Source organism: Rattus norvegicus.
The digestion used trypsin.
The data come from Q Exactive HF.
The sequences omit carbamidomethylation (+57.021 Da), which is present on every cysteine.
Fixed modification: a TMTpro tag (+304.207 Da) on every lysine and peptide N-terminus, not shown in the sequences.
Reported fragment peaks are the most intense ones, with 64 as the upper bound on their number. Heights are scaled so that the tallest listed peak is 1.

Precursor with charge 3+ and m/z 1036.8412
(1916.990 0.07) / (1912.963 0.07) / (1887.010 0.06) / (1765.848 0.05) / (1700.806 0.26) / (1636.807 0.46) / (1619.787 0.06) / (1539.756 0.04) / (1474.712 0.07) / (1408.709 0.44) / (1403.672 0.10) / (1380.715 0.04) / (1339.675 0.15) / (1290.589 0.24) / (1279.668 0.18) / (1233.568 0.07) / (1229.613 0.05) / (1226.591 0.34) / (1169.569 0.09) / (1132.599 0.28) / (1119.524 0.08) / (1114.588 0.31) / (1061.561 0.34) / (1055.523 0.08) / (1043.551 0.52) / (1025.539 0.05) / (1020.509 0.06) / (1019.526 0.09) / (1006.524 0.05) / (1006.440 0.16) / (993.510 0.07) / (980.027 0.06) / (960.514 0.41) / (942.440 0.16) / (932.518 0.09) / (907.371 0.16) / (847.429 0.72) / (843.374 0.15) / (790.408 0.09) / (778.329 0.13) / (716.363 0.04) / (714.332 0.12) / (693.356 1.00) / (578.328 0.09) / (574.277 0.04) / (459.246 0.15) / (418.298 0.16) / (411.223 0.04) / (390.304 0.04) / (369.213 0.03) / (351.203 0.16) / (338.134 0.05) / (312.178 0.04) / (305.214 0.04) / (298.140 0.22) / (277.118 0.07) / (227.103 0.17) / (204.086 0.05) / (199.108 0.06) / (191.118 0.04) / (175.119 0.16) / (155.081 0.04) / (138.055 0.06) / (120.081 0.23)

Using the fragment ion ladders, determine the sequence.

Precursor (3+) at m/z 1036.8412: neutral mass 3107.502 Da.

Beginning at water plus a proton (19.018), read the y ions from the C-terminus:
y1 175.119: +156.101 = R
y2 312.178: +137.059 = H
y3 459.246: +147.068 = F
y4 574.277: +115.031 = D
y6 778.329: +204.052 = a mass that would fit G + M(+15.99)
y7 907.371: +129.042 = E
y8 1006.440: +99.069 = V
y9 1119.524: +113.084 = L/I
y10 1233.568: +114.044 = N
y11 1290.589: +57.021 = G
y12 1403.672: +113.083 = L/I
y13 1474.712: +71.040 = A
y15 1700.806: +226.094 = a mass that would fit E + P
Remainder from the last y ion to MH+: 1407.70 = unidentified residues

From the N-terminus, the b series, with one proton (1.007) as its origin:
b1 418.298: +417.291 = L/I with the terminal +304.21
b2 578.328: +160.030 = C(+57.02)
b3 693.356: +115.028 = D
b4 790.408: +97.052 = P
b5 847.429: +57.021 = G
b6 960.514: +113.085 = L/I
b7 1061.561: +101.047 = T
b8 1132.599: +71.038 = A
b9 1279.668: +147.069 = F
b10 1408.709: +129.041 = E

What the steps support is LCDPGLTAFE(226.094 Da)ALGNLVE(204.052 Da)DFHR; they leave the rest open. Mass does not tell L from I, so L stands for either.

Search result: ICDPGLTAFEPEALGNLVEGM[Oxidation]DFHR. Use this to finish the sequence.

226.094: PE, 226.095 by calculation
204.052: GM[Oxidation], 204.057 by calculation
Peptide mass: 3107.502 Da (calculated).

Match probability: 0.99
Peaks accounted for: 120.081: imm F; 155.081: int(PG); 175.119: y1; 199.108: int(EP-CO); 227.103: int(EP); 277.118: int(FE); 298.140: int(PEA); 305.214: intact tag; 312.178: y2; 369.213: int(PGLT); 390.304: a1; 411.223: int(PEAL); 418.298: b1; 459.246: y3; 574.277: y4; 578.328: b2; 693.356: b3; 714.332: y6-CH4SO; 778.329: y6; 790.408: b4; 843.374: y7-CH4SO; 847.429: b5; 907.371: y7; 932.518: a6; 942.440: y8-CH4SO; 960.514: b6; 1006.440: y8; 1043.551: b7-H2O; 1055.523: y9-CH4SO; 1061.561: b7; 1114.588: b8-H2O; 1119.524: y9; 1132.599: b8; 1169.569: y10-CH4SO; 1226.591: y11-CH4SO; 1233.568: y10; 1279.668: b9; 1290.589: y11; 1339.675: y12-CH4SO; 1380.715: a10; 1403.672: y12; 1408.709: b10; 1474.712: y13; 1539.756: y14-CH4SO; 1636.807: y15-CH4SO; 1700.806: y15; 1765.848: y16-CH4SO